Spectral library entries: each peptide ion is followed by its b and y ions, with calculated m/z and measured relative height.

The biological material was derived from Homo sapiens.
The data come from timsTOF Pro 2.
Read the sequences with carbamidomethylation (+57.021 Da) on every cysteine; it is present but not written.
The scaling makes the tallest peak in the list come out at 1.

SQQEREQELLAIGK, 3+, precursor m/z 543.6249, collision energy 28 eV
317.218;0.43 [y3] 388.255;0.37 [y4] 501.340;0.25 [y5] 508.226;0.43 [b8++] 614.424;0.25 [y6] 643.359;0.39 [y11++]
707.388;1.00 [y12++] 758.343;0.10 [b6] 886.401;0.23 [b7] 1000.567;0.12 [y9] 1015.444;0.24 [b8]

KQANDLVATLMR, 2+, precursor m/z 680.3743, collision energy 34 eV
306.159;0.56 [y2] 419.243;1.00 [y3] 557.268;0.61 [b5] 690.397;0.49 [y6] 769.420;0.55 [b7] 918.508;0.46 [y8]
1032.551;0.06 [y9] 1231.646;0.06 [y11]

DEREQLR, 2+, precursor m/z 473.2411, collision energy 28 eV
288.203;0.41 [y2] 401.178;0.21 [b3] 416.262;0.51 [y3] 530.221;0.67 [b4] 545.304;0.63 [y4] 658.279;1.00 [b5]
701.405;0.27 [y5] 771.363;0.66 [b6]

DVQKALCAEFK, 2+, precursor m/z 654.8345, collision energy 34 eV
294.181;0.37 [y2] 343.161;1.00 [b3] 471.256;0.47 [b4] 494.261;0.48 [y4] 542.293;1.00 [b5] 654.292;0.18 [y5]
655.377;0.30 [b6] 767.376;0.96 [y6] 815.408;0.79 [b7] 838.413;0.22 [y7] 886.445;0.51 [b8] 966.508;0.80 [y8]
1015.488;0.53 [b9]

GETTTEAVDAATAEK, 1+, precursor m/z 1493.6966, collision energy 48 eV
448.240;1.00 [y4] 519.277;0.55 [y5] 590.314;0.52 [y6] 619.257;0.16 [b6] 690.294;0.67 [b7] 705.341;0.30 [y7]
789.362;0.21 [b8] 804.410;0.30 [y8] 875.447;0.51 [y9] 975.427;0.26 [b10] 1004.490;0.24 [y10] 1046.464;0.52 [b11]
1105.537;0.32 [y11] 1147.511;0.41 [b12] 1218.548;0.31 [b13] 1307.633;0.28 [y13] 1347.591;0.18 [b14]